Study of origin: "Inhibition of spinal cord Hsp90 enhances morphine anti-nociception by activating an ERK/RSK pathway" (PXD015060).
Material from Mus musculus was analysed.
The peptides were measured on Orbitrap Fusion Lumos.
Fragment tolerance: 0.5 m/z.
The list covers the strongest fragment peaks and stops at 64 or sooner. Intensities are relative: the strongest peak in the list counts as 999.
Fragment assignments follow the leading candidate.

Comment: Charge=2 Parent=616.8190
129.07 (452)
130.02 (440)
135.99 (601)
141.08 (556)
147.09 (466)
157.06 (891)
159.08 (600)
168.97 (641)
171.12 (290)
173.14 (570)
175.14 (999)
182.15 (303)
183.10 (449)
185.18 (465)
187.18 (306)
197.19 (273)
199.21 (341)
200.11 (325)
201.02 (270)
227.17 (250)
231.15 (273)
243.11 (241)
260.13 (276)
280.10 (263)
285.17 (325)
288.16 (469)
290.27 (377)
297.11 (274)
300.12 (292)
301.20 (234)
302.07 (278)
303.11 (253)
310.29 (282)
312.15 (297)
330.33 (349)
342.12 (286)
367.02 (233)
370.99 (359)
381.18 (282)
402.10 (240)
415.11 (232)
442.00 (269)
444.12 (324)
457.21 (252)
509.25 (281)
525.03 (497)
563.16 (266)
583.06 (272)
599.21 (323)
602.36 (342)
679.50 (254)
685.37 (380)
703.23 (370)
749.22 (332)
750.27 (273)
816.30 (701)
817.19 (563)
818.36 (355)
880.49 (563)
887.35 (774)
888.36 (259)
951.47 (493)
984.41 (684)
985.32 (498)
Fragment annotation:
ion	m/z
y1 +R	175.14
y2 +I	288.16
y4 +QW	602.36
y6 +MM[Oxidation]	880.49
y7 +A	951.47
y8^2 +P	525.03
b2 +AL	185.18
y3-NH3	457.21
a2 or y1-H2O	157.06
imm(W)	159.08
Best candidate: ALPAMM[Oxidation]QWIR
Conf.: 90%
Lower-ranked matches: ALPAM[Oxidation]MQWIR, 5%
The doubt is over which residue is modified.
Mods: oxidation on M6
Chemical formula: C55H89N15O13S2
Monoisotopic mass: 1231.6206 Da
Share of listed intensity explained: 22%
Organism: Mus musculus
Measured neutral mass: 1231.623 Da